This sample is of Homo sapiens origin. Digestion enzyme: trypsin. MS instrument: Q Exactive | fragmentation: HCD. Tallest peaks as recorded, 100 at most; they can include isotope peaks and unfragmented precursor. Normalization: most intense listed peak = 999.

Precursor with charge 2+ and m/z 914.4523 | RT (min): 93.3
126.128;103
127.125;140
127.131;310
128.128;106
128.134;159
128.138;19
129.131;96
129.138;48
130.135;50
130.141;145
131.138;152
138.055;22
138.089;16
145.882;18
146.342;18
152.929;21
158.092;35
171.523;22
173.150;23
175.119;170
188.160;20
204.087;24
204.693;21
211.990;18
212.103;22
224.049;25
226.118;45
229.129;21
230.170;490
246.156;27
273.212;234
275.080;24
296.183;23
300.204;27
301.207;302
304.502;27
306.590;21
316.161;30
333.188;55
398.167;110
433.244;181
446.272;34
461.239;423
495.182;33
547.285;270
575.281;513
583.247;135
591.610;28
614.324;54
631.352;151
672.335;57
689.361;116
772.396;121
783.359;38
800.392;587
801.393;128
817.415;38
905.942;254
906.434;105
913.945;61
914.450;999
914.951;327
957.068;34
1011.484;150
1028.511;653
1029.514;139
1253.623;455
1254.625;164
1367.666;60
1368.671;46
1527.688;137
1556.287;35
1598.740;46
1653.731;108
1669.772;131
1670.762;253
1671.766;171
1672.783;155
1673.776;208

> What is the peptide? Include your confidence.
1. (tmt)-AC(cam)NPQPNGENAISAR (confidence 99%)

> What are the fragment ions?
parent^2 914.450; y10 1028.511; b5 800.392; b3 575.281; tag ion 230.170; y12 1253.623; b2 461.239; parent^2 M+1 914.951; reporter 127.131; b1 301.207; a3 547.285; parent-NH3^2 905.942; a1 273.212; a2 433.244; y1 175.119; y12 M+1 1254.625; reporter 128.134; reporter 131.138; y6 631.352; b7 1011.484; reporter 130.141; reporter 127.125; y10 M+1 1029.514; y14 1527.688; internal-PNGENA 583.247; b5 M+1 801.393; a5 772.396; internal-PNGE 398.167; reporter 128.128; reporter 126.128; reporter 129.131; y13 1367.666; b4 672.335; y3 333.188; y6-NH3 614.324; reporter 130.135; reporter 129.138; y13 M+1 1368.671; internal-PQ 226.118; y8 817.415; b5-NH3 783.359; y1-NH3 158.092; y4 446.272; y3-NH3 316.161; y2 246.156; internal-C(cam)N 275.080; internal-NP 212.103; y2-NH3 229.129; reporter 128.138

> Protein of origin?
Putative phospholipase B-like 2 (PLBD2, Q8NHP8), residues 494 to 508.

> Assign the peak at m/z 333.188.
It is y3 at m/z 333.188: the last 3 residues (SAR), charge 1+.

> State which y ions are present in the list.
y1, y2, y3, y4, y6, y8, y10, y12, y13 and y14.

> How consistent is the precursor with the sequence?
By calculation the m/z is 914.4521, which means an error of +0.2 ppm.